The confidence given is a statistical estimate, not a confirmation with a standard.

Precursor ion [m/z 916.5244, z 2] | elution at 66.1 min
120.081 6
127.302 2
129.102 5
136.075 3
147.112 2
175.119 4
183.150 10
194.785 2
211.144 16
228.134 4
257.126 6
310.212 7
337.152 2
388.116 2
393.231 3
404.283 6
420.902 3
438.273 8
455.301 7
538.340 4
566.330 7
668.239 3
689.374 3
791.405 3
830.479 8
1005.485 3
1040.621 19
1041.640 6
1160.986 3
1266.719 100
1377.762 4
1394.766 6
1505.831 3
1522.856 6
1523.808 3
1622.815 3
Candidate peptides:
* PLVQQPEPLPIQVAFR, probability 99%
Monoisotopic mass: 1831.0356 Da
Precursor mass error: -0.7 ppm
Explained intensity: 78%
Measured neutral mass: 1831.034 Da
Order not fixed by the main ion series: P1-L2, P6-E7, P8-L9, P10-V13, A14-F15
What each peak is: 120.081 -> imm. F, 175.119 -> y1, 183.150 -> a2, 211.144 -> b2, 228.134 -> int VQ, 257.126 -> int QQ, 310.212 -> b3, 393.231 -> y3, 438.273 -> b4, 566.330 -> b5, 689.374 -> y12-NH3^2+, 830.479 -> y7, 1040.621 -> y9, 1266.719 -> y11, 1377.762 -> y12-NH3, 1394.766 -> y12, 1505.831 -> y13-NH3, 1522.856 -> y13

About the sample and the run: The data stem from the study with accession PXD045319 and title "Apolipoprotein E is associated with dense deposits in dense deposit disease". Derived from Homo sapiens. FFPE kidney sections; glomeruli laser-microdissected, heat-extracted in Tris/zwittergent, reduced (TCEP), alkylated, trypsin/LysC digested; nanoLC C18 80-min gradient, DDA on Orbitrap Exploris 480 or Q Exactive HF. Digestion of the proteins employed trypsin.